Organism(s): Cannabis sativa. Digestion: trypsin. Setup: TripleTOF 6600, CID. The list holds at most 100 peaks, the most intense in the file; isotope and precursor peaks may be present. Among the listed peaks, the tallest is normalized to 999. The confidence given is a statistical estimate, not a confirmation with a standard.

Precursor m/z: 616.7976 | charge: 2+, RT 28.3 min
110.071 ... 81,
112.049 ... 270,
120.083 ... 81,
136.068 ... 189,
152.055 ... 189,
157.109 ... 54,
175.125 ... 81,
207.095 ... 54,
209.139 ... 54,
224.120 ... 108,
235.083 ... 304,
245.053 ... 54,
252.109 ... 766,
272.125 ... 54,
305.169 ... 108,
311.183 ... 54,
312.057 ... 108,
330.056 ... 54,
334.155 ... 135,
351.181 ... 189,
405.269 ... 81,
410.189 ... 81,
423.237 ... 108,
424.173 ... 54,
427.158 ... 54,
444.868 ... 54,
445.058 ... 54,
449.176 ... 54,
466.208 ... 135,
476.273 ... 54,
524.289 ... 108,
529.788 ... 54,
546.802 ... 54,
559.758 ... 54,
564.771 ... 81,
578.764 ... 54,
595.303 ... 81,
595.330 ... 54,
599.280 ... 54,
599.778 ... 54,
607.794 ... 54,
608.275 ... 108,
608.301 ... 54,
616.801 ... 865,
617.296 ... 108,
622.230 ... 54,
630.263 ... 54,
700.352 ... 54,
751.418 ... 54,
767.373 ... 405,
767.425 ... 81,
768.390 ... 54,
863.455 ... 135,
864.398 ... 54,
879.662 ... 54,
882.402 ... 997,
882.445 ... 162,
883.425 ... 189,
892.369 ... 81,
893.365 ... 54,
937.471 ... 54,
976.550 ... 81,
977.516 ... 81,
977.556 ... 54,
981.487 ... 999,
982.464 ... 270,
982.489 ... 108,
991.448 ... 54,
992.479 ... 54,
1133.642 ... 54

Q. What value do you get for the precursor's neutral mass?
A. Subtract 1.00728 from the m/z and multiply the result by 2: 1231.581 Da.

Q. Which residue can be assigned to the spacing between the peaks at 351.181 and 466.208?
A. The distance between the peaks is 115.027, which fits the residue mass of aspartate (D), 115.027.

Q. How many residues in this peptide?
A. Number of residues: 10.

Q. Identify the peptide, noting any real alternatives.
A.
#1 NHVDGWTTFR (99%)

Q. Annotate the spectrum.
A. y1 175.125, y3 423.237, y4 524.289, y6 767.373, y7 882.402, y8 981.487, y9^2+ 559.758, b2 252.109, b3 351.181, b4 466.208, y1-18 157.109, y2-17 305.169, y7-18 864.398, b2-17 235.083, b3-17 334.155, b4-17 449.176, a2 224.120, p-18^2+ 607.794, p-17^2+ 608.275, p^2+ 616.801, internal VDG 272.125, imm(H) 110.071, imm(F) 120.083, p-18^2+ iso1 608.301, p^2+ iso1 617.296, y6 iso1 768.390, y8 iso1 982.489

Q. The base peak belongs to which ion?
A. m/z 981.487: y8, the last 8 residues (VDGWTTFR), charge 1+.

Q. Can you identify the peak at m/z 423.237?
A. The ion observed at m/z 423.237 is y3. It represents the last 3 residues (TFR), charge 1+.